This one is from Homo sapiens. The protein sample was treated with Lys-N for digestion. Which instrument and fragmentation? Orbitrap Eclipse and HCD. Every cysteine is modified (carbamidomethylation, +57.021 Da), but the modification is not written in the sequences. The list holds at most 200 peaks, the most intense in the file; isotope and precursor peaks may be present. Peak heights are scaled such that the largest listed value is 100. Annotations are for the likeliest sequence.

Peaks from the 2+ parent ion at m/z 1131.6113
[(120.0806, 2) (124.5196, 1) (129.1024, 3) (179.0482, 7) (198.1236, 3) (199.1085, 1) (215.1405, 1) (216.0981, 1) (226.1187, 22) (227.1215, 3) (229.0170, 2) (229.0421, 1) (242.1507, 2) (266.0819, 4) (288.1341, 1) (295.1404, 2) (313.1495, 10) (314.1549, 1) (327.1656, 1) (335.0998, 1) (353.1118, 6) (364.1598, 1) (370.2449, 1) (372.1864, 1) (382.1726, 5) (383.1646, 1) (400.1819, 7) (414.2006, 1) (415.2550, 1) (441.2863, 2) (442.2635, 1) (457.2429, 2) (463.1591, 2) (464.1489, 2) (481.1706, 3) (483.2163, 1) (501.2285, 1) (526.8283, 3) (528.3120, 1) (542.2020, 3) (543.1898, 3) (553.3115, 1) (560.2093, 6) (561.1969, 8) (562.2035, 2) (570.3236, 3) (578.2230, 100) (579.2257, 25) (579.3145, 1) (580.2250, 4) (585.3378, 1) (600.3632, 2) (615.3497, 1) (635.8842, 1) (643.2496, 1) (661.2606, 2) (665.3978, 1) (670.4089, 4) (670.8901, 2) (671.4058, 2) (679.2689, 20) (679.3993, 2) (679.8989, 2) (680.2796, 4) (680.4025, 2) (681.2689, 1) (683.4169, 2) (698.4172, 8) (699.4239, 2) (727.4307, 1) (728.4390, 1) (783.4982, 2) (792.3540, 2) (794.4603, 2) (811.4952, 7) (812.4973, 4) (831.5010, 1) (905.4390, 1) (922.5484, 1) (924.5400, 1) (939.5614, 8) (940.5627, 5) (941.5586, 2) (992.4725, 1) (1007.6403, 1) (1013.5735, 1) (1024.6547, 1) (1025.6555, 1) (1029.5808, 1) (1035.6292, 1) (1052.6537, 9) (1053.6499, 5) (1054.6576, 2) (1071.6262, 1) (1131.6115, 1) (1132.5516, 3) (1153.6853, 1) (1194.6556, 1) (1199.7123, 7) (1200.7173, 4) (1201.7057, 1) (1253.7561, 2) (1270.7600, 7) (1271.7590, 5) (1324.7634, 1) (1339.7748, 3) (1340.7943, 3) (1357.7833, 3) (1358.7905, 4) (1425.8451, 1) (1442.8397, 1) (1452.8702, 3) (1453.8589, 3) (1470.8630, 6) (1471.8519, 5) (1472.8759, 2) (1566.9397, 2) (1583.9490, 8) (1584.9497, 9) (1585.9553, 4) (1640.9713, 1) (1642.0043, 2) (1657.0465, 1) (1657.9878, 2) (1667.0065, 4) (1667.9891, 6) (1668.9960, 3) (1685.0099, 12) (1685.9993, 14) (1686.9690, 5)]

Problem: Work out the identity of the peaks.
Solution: 179.0482: y1 | 266.0819: y2 | 353.1118: y3 | 481.1706: y4 | 578.2230: y5 | 679.2689: y6 | 792.3540: y7 | 905.4390: y8 | 992.4725: y9 | 370.2449: b3 | 441.2863: b4 | 528.3120: b5 | 585.3378: b6 | 698.4172: b7 | 811.4952: b8 | 939.5614: b9 | 1052.6537: b10 | 526.8283: b10 2+ | 1199.7123: b11 | 600.3632: b11 2+ | 1270.7600: b12 | 635.8842: b12 2+ | 1357.7833: b13 | 679.3993: b13 2+ | 1470.8630: b14 | 1583.9490: b15 | 1685.0099: b16 | 335.0998: y3-H2O | 463.1591: y4-H2O | 464.1489: y4-NH3 | 560.2093: y5-H2O | 561.1969: y5-NH3 | 661.2606: y6-H2O | 680.4025: b7-H2O | 922.5484: b9-NH3 | 1035.6292: b10-NH3 | 1339.7748: b13-H2O | 670.8901: b13-NH3 2+ | 1452.8702: b14-H2O | 1453.8589: b14-NH3 | 727.4307: b14-NH3 2+ | 1566.9397: b15-NH3 | 1667.0065: b16-H2O | 1667.9891: b16-NH3 | 1024.6547: a10 | 1131.6115: p 2+ | 198.1236: int PQ-CO | 199.1085: int TP | 215.1405: int LT | 216.0981: int QS | 226.1187: int PQ | 242.1507: int IQ | 295.1404: int PQS-H2O | 313.1495: int PQS | 327.1656: int TPQ | 400.1819: int PQSS | 414.2006: int TPQS | 415.2550: int SLLT | 120.0806: immonium F | 227.1215: int PQ 13C | 314.1549: int PQS 13C | 562.2035: y5-NH3 13C | 579.2257: y5 13C | 580.2250: y5 13C2 | 679.8989: b13 2+ 13C | 699.4239: b7 13C | 812.4973: b8 13C | 940.5627: b9 13C | 941.5586: b9 13C2 | 1025.6555: a10 13C | 1053.6499: b10 13C | 1054.6576: b10 13C2 | 1200.7173: b11 13C | 1271.7590: b12 13C | 1358.7905: b13 13C | 1584.9497: b15 13C | 1585.9553: b15 13C2 | 1668.9960: b16-NH3 13C | 1685.9993: b16 13C

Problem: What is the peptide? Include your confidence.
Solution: KIQASGILQLFASLLTPQSSC [high, 99%]

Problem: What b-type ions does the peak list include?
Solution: b3, b4, b5, b6, b7, b8, b9, b10, b11, b12, b13, b14, b15 and b16.